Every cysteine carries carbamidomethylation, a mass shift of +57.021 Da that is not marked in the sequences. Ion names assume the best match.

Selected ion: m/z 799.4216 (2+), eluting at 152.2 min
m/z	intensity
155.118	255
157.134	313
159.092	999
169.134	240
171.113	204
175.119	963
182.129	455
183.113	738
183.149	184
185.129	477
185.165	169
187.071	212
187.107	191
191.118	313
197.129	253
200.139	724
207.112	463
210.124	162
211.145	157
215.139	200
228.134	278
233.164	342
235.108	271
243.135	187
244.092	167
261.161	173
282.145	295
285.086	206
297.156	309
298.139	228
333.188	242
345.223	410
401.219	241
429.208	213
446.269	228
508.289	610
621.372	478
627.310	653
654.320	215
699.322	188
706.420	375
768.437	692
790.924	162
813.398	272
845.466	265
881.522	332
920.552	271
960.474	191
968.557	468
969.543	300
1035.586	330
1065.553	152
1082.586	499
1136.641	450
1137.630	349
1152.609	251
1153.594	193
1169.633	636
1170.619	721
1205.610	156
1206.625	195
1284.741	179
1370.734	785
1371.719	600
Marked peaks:
| m/z | ion |
|---|---|
| 175.12 | y(1) +R |
| 345.22 | y(3) +GI |
| 508.29 | y(4) +Y |
| 621.37 | y(5) +I |
| 768.44 | y(6) +F |
| 881.52 | y(7) +L |
| 968.56 | y(8) +S |
| 1082.59 | y(9) +N |
| 1169.63 | y(10) +S |
| 282.15 | b(3) +[Gln->pyro-Glu]-QVA |
| 429.21 | b(4) +F |
| 1152.61 | y(10)-NH3 |
| 183.11 | a(2) |
| 401.22 | a(4) |
Ranked matches:
1. [Gln->pyro-Glu]-QVAFSNSLFIYGIR (0.99)
Modified residues: cyclisation to pyroglutamate on the N-terminus
Mass error: -0.9 ppm
Share of listed intensity explained: 30%
Bonds covered: 10 of 13
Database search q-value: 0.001
From protein: Glutamate and aspartate transporter subunit periplasmic-binding component of ABC superfamily (gltI, Q1LQI9)
Taxon: Cupriavidus metallidurans
Probably mixed in: QVSFTDTIFIIGTR [z=2] - b(2) 228.13, y(3) 333.19, y(4) 446.27, y(6) 706.42, y(8) 920.55, y(9) 1035.59, y(12) 1370.73

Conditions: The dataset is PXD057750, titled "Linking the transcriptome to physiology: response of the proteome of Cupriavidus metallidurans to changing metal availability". Source species: Cupriavidus metallidurans CH34. Experimental condition: medium: Tris-buffered mineral salt medium with sodium gluconate. Cleaved with trypsin. The instrument in this experiment was Orbitrap Exploris 480; ions were fragmented by HCD.